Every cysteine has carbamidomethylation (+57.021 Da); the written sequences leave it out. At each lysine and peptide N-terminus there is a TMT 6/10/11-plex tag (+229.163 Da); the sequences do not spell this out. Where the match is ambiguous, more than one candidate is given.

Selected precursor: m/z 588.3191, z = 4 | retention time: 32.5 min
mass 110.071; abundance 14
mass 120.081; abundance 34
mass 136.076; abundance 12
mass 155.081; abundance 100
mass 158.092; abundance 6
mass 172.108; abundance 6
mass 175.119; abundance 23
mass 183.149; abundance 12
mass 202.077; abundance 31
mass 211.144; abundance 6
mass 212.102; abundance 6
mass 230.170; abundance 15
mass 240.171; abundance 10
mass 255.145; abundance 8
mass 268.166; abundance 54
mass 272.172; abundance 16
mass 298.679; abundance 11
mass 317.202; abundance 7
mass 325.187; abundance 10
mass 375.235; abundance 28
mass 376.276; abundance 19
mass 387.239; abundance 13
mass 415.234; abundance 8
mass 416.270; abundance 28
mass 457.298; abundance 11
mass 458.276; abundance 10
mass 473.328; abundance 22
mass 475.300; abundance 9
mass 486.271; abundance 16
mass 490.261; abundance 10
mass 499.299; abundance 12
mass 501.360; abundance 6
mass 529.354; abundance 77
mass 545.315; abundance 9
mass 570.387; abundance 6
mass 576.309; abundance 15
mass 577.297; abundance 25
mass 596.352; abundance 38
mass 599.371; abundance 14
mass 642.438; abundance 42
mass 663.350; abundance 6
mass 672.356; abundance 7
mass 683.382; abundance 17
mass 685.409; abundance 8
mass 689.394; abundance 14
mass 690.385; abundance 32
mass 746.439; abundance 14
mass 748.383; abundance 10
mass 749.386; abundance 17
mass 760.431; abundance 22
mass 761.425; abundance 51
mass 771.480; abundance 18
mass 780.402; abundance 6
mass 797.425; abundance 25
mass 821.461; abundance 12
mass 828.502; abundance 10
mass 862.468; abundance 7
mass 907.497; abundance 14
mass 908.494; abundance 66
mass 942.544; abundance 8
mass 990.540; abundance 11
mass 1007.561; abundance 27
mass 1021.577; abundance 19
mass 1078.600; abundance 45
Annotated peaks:
mz,ion
158.092,y1-NH3
175.119,y1
230.170,cleaved tag
255.145,y2-NH3
272.172,y2
298.679,y5^2
317.202,b1
325.187,int(PLN)
416.270,b2
499.299,y4
501.360,a3
529.354,b3
596.352,y5
642.438,b4
683.382,y6
771.480,b5
780.402,y7-NH3
797.425,y7
828.502,b6
942.544,b7
990.540,y9-NH3
1007.561,y9
1078.600,y10
First choice: SVLIEGNTDNAPLNSPNLPR
How sure: near certain, 99%
PTMs: only the fixed ones; Molecular formula: C98[13C]4H169N28[15N]O34; Theoretical neutral mass: 2349.2491 Da; Backbone bonds with an ion: 15 of 19; Protein match: OmpA-like domain-containing protein (EU348_01860, A0A411DI26); Residues: 183-202; Neutral mass: 2349.247 Da; Peptide ends: one end was not made by the enzyme; Order taken from the database: T8-N10, P12-L13, N17-L18

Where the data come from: Organism: Chryseobacterium sp. P567. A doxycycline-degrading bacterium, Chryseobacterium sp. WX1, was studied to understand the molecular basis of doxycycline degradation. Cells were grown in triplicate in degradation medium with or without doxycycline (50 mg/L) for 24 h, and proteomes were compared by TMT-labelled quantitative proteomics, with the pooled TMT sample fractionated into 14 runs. The peptides come from proteins digested with trypsin. Recorded with HCD fragmentation (instrument: Orbitrap Exploris 480).